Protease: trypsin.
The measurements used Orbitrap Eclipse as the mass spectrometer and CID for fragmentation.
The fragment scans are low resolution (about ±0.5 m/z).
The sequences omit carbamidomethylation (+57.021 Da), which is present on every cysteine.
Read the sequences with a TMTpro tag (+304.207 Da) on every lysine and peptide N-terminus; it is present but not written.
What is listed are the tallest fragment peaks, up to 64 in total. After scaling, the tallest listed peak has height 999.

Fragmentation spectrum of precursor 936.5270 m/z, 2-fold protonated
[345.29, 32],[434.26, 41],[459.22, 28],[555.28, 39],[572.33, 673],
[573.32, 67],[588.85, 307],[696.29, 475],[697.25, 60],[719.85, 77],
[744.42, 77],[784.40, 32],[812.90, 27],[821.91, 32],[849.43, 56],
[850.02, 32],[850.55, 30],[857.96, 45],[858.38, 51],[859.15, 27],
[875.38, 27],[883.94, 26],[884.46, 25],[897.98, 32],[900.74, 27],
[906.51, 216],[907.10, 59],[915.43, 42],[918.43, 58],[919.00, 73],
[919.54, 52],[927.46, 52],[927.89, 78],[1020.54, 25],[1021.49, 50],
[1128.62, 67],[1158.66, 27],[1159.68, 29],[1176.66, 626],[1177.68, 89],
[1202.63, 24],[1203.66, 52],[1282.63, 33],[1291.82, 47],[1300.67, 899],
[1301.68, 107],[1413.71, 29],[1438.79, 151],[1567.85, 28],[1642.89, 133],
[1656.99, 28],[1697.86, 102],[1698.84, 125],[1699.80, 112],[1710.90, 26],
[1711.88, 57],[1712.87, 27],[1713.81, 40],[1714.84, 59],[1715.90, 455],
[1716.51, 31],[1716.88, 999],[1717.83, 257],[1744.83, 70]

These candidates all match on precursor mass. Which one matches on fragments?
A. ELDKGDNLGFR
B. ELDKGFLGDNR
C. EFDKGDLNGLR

Answer: C
Match counts for b and y ions: 5 for A, 5 for B and 16 for C.

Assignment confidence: almost certain
Ion assignments: {"y3+": 345.29, "b1+": 434.26, "y4+": 459.22, "y5-NH3+": 555.28, "y5+": 572.33, "y5+ isotope": 573.32, "y8++": 588.85, "b3+": 696.29, "b3+ isotope": 697.25, "y10++": 719.85, "y7+": 744.42, "prec-H2O++": 927.46, "b4+": 1128.62, "y8-H2O+": 1158.66, "y8-NH3+": 1159.68, "y8+": 1176.66, "y8+ isotope": 1177.68, "b6-H2O+": 1282.63, "y9+": 1291.82, "b6+": 1300.67, "b6+ isotope": 1301.68, "b7+": 1413.71, "y10+": 1438.79, "b9-NH3+": 1567.85, "b10+": 1697.86, "b10+ isotope": 1698.84}